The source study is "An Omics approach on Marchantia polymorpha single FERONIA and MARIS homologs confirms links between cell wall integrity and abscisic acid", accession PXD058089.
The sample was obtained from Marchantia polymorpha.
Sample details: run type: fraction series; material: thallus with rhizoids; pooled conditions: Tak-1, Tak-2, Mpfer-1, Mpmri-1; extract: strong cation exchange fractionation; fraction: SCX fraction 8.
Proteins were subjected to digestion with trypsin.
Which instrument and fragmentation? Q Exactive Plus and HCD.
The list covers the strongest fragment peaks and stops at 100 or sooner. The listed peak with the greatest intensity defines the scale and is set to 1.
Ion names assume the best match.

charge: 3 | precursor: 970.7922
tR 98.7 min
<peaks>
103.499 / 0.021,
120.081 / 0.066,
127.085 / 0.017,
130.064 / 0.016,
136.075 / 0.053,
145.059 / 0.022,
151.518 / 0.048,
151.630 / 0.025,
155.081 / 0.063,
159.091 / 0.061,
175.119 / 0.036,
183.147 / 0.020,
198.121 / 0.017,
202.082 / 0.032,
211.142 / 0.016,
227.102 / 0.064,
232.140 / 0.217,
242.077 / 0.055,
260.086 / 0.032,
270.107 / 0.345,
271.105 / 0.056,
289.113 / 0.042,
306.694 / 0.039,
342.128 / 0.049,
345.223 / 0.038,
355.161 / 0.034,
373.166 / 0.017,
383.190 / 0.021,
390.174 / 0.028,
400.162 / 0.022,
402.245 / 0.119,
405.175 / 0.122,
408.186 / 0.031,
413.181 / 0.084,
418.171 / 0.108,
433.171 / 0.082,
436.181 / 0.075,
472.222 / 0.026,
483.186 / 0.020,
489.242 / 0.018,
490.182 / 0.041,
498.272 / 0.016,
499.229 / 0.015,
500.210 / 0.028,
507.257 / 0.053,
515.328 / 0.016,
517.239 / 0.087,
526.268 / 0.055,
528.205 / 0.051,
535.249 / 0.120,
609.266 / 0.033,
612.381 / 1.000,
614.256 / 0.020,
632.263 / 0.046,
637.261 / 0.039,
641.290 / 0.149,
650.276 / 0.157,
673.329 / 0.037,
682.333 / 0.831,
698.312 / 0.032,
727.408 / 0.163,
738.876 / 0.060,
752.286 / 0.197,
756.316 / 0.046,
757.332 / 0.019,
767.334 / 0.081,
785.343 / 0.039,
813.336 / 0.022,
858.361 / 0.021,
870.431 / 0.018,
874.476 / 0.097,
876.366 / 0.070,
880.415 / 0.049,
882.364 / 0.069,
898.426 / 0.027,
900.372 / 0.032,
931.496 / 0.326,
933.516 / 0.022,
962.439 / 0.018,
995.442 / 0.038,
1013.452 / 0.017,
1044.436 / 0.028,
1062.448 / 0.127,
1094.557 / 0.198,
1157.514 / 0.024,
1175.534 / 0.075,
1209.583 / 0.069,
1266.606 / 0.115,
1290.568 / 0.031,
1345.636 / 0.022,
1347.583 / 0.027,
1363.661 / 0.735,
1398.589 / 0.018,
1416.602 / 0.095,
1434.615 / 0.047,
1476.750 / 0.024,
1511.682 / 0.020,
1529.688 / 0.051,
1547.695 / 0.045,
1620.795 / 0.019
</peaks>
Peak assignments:
* 175.12 = y1
* 232.14 = y2
* 345.22 = y3
* 402.25 = y4
* 515.33 = y5
* 612.38 = y6
* 306.69 = y6^2
* 727.41 = y7
* 874.48 = y8
* 931.50 = y9
* 1094.56 = y10
* 1209.58 = y11
* 1266.61 = y12
* 1363.66 = y13
* 682.33 = y13^2
* 1476.75 = y14
* 738.88 = y14^2
* 1620.80 = y16
* 145.06 = b2
* 202.08 = b3
* 289.11 = b4
* 436.18 = b5
* 535.25 = b6
* 650.28 = b7
* 876.37 = b9
* 1062.45 = b10
* 1175.53 = b11
* 1290.57 = b12
* 1347.58 = b13
* 1434.62 = b14
* 1547.70 = b15
* 673.33 = y13-H2O^2
* 271.11 = b4-H2O
* 418.17 = b5-H2O
* 517.24 = b6-H2O
* 632.26 = b7-H2O
* 858.36 = b9-H2O
* 1044.44 = b10-H2O
* 1157.51 = b11-H2O
* 1416.60 = b14-H2O
* 1529.69 = b15-H2O
* 408.19 = a5
* 507.26 = a6
* 127.09 = int(PG-CO)
* 155.08 = int(PG)
* 183.15 = int(LP-CO)
* 211.14 = int(LP)
* 227.10 = int(PE)
* 242.08 = int(DGS-H2O)
* 260.09 = int(DGS)
* 270.11 = int(PGD)
* 342.13 = int(DPE)
* 383.19 = int(LPGD)
* 413.18 = int(PEW)
* 433.17 = int(PGDY)
* 483.19 = int(DYGF)
* 526.27 = int(PEWL)
* 528.21 = int(DPEW)
* 637.26 = int(PGDYGF)
* 641.29 = int(PEWLD)
* 698.31 = int(PEWLDG)
* 120.08 = F immonium
* 136.08 = Y immonium
* 159.09 = W immonium
Ranking:
* SGGSFVDPEWLDGSLPGDYGFDPLGLGR (confidence 0.99)
PTMs: none; Formula: C132H188N32O43; Theoretical neutral mass: 2909.3508 Da; Intensity explained: 84%; Backbone bonds with an ion: 25 of 27; Precursor neutral mass: 2909.355 Da; Residues the ladder does not order: S1-G2, P8-E9